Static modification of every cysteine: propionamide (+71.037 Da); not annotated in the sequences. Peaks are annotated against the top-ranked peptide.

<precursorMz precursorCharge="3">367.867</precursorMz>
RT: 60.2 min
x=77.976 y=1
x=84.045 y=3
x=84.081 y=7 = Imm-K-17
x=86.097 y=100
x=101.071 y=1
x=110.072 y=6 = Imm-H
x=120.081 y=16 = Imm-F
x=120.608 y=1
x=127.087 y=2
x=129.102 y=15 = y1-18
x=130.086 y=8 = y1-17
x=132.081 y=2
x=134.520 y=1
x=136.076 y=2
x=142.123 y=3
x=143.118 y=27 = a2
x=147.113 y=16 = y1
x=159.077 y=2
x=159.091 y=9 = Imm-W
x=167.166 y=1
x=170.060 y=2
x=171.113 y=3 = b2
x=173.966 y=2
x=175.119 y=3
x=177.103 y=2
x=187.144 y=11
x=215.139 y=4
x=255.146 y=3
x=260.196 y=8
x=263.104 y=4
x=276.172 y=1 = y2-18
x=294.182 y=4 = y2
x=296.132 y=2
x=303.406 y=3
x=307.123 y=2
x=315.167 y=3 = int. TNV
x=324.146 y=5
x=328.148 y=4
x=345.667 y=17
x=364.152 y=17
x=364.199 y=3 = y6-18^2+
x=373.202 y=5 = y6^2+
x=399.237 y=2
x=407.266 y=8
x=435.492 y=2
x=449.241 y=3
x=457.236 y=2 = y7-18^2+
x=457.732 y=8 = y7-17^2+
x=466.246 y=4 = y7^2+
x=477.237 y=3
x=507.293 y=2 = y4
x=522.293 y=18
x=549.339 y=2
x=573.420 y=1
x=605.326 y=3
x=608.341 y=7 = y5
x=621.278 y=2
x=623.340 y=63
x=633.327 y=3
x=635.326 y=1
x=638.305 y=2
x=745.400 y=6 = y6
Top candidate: AVWHTNVFK
Probability correct: 99%
Could also be: none close
Chemical formula: C53H76N14O12 | Explained intensity: 32% | Bond coverage: 6 of 8 | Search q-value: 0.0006 | Precursor neutral mass: 1100.579 Da | Order not fixed by the main ion series: A1-V2, N6-V7

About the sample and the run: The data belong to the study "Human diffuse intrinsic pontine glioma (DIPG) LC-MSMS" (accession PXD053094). organism=Homo sapiens. Sample conditions: material: anti-Flag immunoprecipitate from whole-cell lysate; extract: Flag affinity pull-down, SDS-PAGE gel bands. Proteolysis was carried out with trypsin. Data were collected with HCD fragmentation on Q Exactive HF.